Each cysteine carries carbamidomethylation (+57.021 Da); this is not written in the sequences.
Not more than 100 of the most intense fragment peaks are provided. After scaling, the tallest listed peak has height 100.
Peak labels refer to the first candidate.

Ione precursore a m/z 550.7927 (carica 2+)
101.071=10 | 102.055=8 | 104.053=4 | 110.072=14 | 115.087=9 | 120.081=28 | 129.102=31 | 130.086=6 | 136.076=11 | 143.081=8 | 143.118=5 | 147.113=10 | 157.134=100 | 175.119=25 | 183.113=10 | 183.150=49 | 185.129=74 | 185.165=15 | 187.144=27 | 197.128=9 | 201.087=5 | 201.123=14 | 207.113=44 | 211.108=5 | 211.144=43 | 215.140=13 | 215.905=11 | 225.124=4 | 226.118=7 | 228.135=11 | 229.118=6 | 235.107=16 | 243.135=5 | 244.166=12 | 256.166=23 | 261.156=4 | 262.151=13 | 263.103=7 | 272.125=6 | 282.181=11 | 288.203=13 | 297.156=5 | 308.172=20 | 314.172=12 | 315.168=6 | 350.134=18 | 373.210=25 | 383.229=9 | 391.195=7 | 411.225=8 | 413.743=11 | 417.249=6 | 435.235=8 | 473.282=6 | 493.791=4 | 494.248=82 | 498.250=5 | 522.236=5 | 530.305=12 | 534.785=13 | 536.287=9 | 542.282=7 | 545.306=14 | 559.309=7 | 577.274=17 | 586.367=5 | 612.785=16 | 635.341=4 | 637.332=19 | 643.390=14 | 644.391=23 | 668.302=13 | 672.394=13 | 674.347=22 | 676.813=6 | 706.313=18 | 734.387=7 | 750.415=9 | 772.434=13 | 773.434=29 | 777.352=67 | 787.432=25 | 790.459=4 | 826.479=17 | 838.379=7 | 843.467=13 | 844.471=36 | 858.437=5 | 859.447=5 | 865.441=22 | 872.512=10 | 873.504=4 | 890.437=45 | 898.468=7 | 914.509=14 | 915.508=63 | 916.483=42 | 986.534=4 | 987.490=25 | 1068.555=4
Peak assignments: imm(E) 102.055, y1 175.119, a2 183.150, b2 211.144, y2 262.151, internal PLA 282.181, internal LAE 314.172, y3 391.195, internal PLAE 411.225, y8++ 494.248, precursor-NH3++ 542.282, y4 577.274, y5 706.313, y6 777.352, y7 890.437, y8 987.490
What it could be:
- IPLAEWESR (0.99)
Modifications: none
Molecular formula: C50H77N13O15
Calculated monoisotopic mass: 1099.5662 Da
Precursor mass error: +4.2 ppm
Bonds covered: 8 of 8
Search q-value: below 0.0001
Source protein: Cytochrome b-c1 complex subunit 1, mitochondrial (Uqcrc1, Q9CZ13)
Position in protein: 424-432
Protein's organism: Mus musculus
Order not fixed by the main ion series: none
Probable co-eluting peptide: ALAAELNQLR [z=2] - b2 185.129, b3 256.166, y2 288.203, y4 530.305, y5 643.390, y6 772.434, y7 843.467, y8 914.509

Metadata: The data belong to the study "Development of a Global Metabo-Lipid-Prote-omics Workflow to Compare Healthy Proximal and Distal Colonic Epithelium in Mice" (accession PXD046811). organism=Mus musculus. Sample conditions: genotype: wild type; health: healthy. Digestion: trypsin. Run on Q Exactive HF-X, fragmented with HCD.